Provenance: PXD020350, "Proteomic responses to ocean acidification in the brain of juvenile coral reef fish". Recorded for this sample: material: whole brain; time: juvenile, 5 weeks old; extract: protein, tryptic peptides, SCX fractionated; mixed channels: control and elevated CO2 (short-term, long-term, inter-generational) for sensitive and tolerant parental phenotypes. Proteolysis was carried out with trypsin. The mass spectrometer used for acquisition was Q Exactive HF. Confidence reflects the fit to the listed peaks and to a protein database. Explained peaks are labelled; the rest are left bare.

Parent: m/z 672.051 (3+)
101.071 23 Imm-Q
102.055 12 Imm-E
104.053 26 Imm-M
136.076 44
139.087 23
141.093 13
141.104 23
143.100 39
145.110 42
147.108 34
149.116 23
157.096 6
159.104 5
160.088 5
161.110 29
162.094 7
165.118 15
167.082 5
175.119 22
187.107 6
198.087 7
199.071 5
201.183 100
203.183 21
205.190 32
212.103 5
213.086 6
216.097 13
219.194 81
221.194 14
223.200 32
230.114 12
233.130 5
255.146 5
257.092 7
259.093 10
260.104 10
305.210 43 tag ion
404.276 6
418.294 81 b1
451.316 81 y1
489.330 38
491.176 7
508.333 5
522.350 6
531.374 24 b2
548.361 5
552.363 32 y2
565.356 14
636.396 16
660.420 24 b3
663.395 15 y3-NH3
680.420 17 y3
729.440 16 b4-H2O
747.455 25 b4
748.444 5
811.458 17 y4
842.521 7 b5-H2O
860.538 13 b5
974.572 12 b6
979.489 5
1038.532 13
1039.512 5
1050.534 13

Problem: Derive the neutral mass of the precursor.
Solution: Result 2013.131 Da; calc: (m/z − 1.00728) × 3.

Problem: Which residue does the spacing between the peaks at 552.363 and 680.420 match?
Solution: The gap is 128.057, which matches glutamine (Q), residue mass 128.059.

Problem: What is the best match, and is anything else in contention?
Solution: (+304.21)-IIESINTQMQTK(+304.21)
Confidence in the match: near certain

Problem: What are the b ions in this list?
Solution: b1, b2, b3, b4, b5 and b6.